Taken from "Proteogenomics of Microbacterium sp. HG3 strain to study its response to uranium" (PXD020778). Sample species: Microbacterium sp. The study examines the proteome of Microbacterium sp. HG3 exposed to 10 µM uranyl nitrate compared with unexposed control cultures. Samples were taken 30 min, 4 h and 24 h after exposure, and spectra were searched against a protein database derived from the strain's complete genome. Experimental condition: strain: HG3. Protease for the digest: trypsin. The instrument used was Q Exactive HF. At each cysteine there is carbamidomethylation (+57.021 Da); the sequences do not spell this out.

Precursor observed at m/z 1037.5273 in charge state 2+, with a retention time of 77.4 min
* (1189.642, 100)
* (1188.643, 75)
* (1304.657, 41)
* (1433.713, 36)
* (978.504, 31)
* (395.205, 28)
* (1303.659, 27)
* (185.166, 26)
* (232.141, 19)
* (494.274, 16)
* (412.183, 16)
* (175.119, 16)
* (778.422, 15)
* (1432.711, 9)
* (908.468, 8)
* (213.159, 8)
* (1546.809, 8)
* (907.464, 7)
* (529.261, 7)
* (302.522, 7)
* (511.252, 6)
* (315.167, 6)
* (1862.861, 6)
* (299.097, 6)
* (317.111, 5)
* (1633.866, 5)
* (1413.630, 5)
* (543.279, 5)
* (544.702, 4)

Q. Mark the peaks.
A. 175.12 is y1+ +R, 232.14 is y2+ +G, 395.21 is y3+ +Y, 494.27 is y4+ +V, 778.42 is y7+ +NGL, 907.46 is y8+ +E, 978.50 is y9+ +A, 1188.64 is y11+ +PI, 1303.66 is y12+ +D, 1432.71 is y13+ +E, 213.16 is b2+ +IV, 529.26 is b6+, 511.25 is b6-H2O+, 185.17 is a2+, 315.17 is int(GGSL), 317.11 is int(DGGS), 1189.64 is y11+ iso1, 1304.66 is y12+ iso1

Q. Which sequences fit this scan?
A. IVDGGSLEDPIAENGLVYGR (prob. 99%)

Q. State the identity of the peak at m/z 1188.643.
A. m/z 1188.643 represents y11+, namely the last 11 residues (PIAENGLVYGR), charge 1+.

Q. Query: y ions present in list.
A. y1, y2, y3, y4, y7, y8, y9, y11, y12 and y13.

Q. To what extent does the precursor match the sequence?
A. Calculated m/z 1037.5262 implies an error of +1.1 ppm.

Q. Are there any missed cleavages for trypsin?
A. None present.